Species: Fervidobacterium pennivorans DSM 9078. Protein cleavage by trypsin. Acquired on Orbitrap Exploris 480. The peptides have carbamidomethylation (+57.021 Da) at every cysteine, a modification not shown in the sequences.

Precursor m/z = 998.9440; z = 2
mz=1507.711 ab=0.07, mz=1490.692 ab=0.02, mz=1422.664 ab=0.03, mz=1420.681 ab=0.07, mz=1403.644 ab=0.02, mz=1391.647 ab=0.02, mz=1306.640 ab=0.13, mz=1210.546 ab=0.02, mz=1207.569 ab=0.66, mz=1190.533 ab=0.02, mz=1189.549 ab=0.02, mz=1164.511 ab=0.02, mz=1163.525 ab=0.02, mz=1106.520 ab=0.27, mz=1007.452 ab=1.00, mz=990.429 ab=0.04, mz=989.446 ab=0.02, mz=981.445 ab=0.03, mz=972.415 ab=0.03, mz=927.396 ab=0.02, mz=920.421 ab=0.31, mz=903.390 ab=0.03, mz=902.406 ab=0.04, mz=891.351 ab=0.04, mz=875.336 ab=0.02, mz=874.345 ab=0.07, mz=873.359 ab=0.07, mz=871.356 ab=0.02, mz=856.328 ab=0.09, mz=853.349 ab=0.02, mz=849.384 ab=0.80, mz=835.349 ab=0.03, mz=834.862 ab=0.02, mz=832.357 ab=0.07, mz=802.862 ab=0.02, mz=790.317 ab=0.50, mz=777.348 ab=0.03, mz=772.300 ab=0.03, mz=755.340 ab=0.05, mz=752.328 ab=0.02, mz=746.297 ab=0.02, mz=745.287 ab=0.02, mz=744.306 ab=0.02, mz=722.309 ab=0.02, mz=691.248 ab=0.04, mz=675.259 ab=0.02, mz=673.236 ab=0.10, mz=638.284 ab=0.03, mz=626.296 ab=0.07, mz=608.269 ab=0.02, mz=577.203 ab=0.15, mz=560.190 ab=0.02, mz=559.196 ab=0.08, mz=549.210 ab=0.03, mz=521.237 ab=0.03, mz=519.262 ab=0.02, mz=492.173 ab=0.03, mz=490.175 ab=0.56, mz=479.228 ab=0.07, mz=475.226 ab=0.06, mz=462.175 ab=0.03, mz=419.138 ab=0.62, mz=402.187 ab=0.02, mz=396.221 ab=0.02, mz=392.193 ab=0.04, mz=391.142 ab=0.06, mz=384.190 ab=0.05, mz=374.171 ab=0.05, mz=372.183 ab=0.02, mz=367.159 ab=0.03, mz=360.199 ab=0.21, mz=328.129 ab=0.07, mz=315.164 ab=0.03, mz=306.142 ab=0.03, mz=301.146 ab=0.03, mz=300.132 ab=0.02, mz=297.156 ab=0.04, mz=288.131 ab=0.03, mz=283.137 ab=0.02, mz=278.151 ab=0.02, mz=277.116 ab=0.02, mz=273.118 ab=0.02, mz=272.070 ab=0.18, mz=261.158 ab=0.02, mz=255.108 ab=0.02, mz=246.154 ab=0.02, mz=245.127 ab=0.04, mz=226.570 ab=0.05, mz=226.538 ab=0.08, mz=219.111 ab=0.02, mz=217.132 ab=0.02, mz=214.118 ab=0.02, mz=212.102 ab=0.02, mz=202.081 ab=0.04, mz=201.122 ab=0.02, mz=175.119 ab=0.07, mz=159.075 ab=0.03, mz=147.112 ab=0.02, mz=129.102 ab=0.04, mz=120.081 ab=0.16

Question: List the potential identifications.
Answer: (pyro)-QCFASNVTVSAPNYDNAR
Reliability: 0.99
Alternative assignments: n/a

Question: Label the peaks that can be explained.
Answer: 175.12 y1; 246.15 y2; 360.20 y3; 475.23 y4; 638.28 y5; 752.33 y6; 849.38 y7; 920.42 y8; 1007.45 y9; 1106.52 y10; 1207.57 y11; 1306.64 y12; 1420.68 y13; 1507.71 y14; 272.07 b2; 419.14 b3; 490.18 b4; 577.20 b5; 691.25 b6; 790.32 b7; 990.43 b9; 832.36 y7-NH3; 902.41 y8-H2O; 903.39 y8-NH3; 989.45 y9-H2O; 1189.55 y11-H2O; 1190.53 y11-NH3; 1403.64 y13-NH3; 1490.69 y14-NH3; 559.20 b5-H2O; 673.24 b6-H2O; 772.30 b7-H2O; 873.36 b8-H2O; 874.35 b8-NH3; 972.42 b9-H2O; 391.14 a3; 549.21 a5; 159.08 int. AS; 201.12 int. VT; 202.08 int. SN; 212.10 int. PN; 214.12 int. NV; 219.11 int. FA; 255.11 int. ASN-H2O; 273.12 int. ASN; 283.14 int. APN; 288.13 int. FAS-H2O; 297.16 int. NVT-H2O; 306.14 int. FAS; 315.16 int. NVT; 120.08 imm F